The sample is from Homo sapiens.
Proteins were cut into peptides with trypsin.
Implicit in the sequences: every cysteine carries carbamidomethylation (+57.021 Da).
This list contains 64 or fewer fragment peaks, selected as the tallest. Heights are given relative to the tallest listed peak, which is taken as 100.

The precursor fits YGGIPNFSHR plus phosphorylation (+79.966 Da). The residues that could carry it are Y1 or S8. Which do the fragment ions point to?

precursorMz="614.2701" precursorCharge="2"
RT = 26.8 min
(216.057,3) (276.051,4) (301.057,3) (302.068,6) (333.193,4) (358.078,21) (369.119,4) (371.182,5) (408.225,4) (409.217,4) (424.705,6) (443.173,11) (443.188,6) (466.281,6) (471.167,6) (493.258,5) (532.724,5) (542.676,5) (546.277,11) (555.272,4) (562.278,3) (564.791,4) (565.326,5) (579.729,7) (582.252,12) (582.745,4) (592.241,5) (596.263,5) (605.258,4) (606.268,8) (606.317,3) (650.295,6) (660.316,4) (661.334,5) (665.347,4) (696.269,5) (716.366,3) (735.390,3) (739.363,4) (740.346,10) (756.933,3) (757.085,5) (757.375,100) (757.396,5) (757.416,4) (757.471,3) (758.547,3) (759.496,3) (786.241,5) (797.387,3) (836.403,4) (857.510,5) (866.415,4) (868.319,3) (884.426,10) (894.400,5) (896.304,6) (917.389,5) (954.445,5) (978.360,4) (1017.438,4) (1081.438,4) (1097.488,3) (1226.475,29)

Localization to Y1 is in line with b(3) at 358.078, y(4) at 546.277 and y(6) at 757.375; localization to S8 is not. Y[Phospho]GGIPNFSHR, modified at Y1.

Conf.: 0.99
Explained peaks:
- b(2), 301.057
- b(3), 358.078
- b(4), 471.167
- y(4), 546.277
- prec-H2O++, 605.258
- y(5), 660.316
- y(6)-H2O, 739.363
- y(6)-NH3, 740.346
- y(6), 757.375